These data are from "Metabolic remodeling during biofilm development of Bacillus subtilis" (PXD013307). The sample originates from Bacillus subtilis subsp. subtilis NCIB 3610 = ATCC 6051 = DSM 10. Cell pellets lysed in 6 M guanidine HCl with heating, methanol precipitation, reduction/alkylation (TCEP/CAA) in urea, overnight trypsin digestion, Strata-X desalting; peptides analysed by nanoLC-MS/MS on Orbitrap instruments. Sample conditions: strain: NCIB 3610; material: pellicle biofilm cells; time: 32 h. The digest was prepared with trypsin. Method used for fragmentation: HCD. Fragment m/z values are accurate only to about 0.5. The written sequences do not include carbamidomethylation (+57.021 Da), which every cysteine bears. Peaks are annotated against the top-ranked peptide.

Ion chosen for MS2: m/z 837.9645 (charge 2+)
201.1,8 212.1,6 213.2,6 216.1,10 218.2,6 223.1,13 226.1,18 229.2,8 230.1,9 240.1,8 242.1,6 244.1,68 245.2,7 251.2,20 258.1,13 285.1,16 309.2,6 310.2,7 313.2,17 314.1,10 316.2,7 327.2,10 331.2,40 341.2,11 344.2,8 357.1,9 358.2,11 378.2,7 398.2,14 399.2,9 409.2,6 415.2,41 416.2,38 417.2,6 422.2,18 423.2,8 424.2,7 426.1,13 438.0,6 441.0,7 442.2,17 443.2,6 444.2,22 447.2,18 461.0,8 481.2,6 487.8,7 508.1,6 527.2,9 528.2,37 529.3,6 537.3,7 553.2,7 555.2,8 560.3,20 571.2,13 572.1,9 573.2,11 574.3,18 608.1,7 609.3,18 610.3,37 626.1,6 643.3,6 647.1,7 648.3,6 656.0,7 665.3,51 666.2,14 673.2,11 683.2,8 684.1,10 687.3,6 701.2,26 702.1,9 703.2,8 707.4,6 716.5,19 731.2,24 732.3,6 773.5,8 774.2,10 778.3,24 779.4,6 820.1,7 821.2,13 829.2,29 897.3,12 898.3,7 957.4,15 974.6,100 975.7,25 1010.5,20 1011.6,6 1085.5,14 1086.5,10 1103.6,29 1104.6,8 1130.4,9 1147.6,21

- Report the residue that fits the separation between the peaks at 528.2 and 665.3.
  Difference 137.1, in line with histidine (H) (residue mass 137.1).

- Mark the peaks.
  - 244.1: y(2)
- 358.2: y(3)
- 415.2: y(4)
- 528.2: y(5)
- 665.3: y(6)
- 778.3: y(7)
- 974.6: y(9)
- 487.8: y(9)²⁺
- 1103.6: y(10)
- 216.1: b(2)
- 331.2: b(3)
- 444.2: b(4)
- 701.2: b(6)
- 897.3: b(8)
- 1010.5: b(9)
- 1147.6: b(10)
- 716.5: b(13)²⁺
- 226.1: y(2)-H2O
- 398.2: y(4)-NH3
- 313.2: b(3)-H2O
- 426.1: b(4)-H2O
- 555.2: b(5)-NH3
- 683.2: b(6)-H2O
- 673.2: a(6) or y(12)²⁺
- 529.3: y(5)+i
- 666.2: y(6)+i
- 702.1: b(6)+i
- 779.4: y(7)+i
- 898.3: b(8)+i
- 975.7: y(9)+i
- 1011.6: b(9)+i
- 1104.6: y(10)+i

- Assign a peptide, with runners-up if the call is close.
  {"KSDIQEPVIHIGNPK": "near certain"}